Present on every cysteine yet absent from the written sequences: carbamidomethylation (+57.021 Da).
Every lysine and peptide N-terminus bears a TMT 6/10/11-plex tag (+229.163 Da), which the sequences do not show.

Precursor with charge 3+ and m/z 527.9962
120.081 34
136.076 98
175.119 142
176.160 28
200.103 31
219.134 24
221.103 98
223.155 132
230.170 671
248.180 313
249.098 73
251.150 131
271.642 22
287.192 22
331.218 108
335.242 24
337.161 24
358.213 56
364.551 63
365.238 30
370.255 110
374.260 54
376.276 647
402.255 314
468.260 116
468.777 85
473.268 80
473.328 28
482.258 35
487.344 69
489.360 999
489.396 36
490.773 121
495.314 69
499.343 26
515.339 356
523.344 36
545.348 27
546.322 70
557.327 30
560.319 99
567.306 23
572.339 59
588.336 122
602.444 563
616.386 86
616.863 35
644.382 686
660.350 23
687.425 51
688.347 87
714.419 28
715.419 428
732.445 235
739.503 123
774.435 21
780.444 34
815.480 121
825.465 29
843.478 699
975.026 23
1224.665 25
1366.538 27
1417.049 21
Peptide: TAIEAQHLLK
Chance of being right: 99%
Other contenders: none
Precursor mass error: +0.8 ppm
Cleavages seen: 9 of 9
Protein's organism: Homo sapiens
Residues the ladder does not order: none
Peak annotations: y1 = 376.276 | y2 = 489.360 | y3 = 602.444 | y4 = 739.503 | y4++ = 370.255 | b1 = 331.218 | b2 = 402.255 | b3 = 515.339 | b4 = 644.382 | b5 = 715.419 | b6 = 843.478 | b7++ = 490.773 | b6-H2O = 825.465 | b7-NH3++ = 482.258 | a2 = 374.260 | a3 = 487.344 | a4 = 616.386 | a5 = 687.425 | a6 = 815.480 | internal-AQ = 200.103 | internal-HL-CO = 223.155 | internal-HL = 251.150 | internal-AQH = 337.161 | tag ion = 230.170

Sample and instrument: Organism(s): Homo sapiens. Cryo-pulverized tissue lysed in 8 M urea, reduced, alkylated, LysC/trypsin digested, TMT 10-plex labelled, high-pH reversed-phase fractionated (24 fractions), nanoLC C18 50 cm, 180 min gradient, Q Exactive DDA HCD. Sample details: material: lung tissue; clinical group: never-smoker lung adenocarcinoma without EGFR or ALK alteration; extract: tryptic peptides, high-pH reversed-phase fraction, global proteome; fraction: 5. Protease: trypsin. Acquisition: HCD on Q Exactive.